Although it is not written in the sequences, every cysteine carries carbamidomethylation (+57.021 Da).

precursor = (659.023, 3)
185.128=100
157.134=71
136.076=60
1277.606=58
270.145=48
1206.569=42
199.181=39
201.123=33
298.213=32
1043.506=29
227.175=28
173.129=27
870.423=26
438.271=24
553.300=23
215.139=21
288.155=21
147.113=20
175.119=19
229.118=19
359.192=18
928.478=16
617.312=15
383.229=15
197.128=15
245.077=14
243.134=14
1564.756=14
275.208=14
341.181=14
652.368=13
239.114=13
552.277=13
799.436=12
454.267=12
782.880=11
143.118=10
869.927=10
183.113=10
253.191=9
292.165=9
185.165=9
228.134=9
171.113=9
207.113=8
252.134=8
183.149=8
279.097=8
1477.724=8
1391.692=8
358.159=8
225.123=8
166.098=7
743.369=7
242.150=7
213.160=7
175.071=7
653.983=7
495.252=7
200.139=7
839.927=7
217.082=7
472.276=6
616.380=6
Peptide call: IAILSSIAYN(+0.98)EFVDYKK
Match confidence: 99%
Lower-ranked matches: n/a
Calculated mass: 1974.0350 Da; From protein: Homoserine dehydrogenase (Cthe_1376, A3DF79); Order not fixed by the main ion series: I1-A2, S6-I7
Assigned peaks:
147.113	y1
275.208	y2
438.271	y3
553.300	y4
652.368	y5
799.436	y6
928.478	y7
1043.506	y8
1206.569	y9
1277.606	y10
1477.724	y12
1564.756	y13
782.880	y13^2
185.128	b2
298.213	b3
157.134	a2
173.129	internal-LS-CO
175.071	internal-SS
183.113	internal-LS-H2O
199.181	internal-IL-CO
201.123	internal-LS
217.082	internal-N(+0.98)E-CO
227.175	internal-IL
245.077	internal-N(+0.98)E
270.145	internal-LSS-H2O
279.097	internal-YN(+0.98)
288.155	internal-LSS
292.165	internal-YK
359.192	internal-SSIA
136.076	Imm-Y

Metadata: The sample: organism: SEM1b microbial consortium (Ruminiclostridium thermocellum, Coprothermobacter proteolyticus, Methanothermobacter thermautotrophicus and others); material: cells from culture; medium: spruce cellulose medium; time: 23 h. Peptides were generated by digestion with trypsin. Precursors were fragmented using HCD; instrument: Q Exactive.